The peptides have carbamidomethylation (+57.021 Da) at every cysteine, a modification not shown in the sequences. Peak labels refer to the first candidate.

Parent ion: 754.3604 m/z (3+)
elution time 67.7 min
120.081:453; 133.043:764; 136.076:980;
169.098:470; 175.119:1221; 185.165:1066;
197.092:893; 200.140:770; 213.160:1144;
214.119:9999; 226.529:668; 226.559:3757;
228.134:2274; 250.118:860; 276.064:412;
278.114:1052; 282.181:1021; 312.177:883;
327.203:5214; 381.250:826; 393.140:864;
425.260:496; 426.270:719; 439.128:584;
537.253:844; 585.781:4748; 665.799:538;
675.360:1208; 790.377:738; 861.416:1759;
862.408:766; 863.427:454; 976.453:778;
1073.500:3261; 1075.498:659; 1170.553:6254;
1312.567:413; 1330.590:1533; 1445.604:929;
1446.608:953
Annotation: 133.043 (imm(C(cam))); 136.076 (imm(Y)); 175.119 (y(1)+); 185.165 (int IV-CO); 197.092 (b(2)-NH3+); 200.140 (int NI-CO); 213.160 (int IV); 214.119 (b(2)+); 228.134 (int NI); 250.118 (int NY-CO); 276.064 (int DC); 278.114 (int NY); 312.177 (y(2)+); 327.203 (b(3)+); 393.140 (int NYD); 425.260 (y(3)+); 426.270 (b(4)+); 439.128 (int YDC); 537.253 (y(9)++); 585.781 (y(10)++); 665.799 (y(11)++); 675.360 (y(5)+); 790.377 (y(6)+); 861.416 (y(7)+); 976.453 (y(8)+); 1073.500 (y(9)+); 1170.553 (y(10)+); 1312.567 (y(11)-H2O+); 1330.590 (y(11)+); 1445.604 (y(12)+); 1446.608 (y(12)+ isotope)
Best hit: VNIVINYDCPPDADSYLHR, 0.99
Modified residues: only the fixed ones | Molecular formula: C99H149N27O32S | Precursor mass error: +0.5 ppm | Explained intensity: 86% | Measured neutral mass: 2260.059 Da | Order taken from the database: V1-N2, I5-Y7, S15-Y16

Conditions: The sample was taken from Fomitopsis pinicola. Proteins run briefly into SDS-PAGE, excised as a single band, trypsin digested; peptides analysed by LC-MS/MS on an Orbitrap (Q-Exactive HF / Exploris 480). The proteins were cleaved with trypsin. The instrument used was Orbitrap Exploris 480.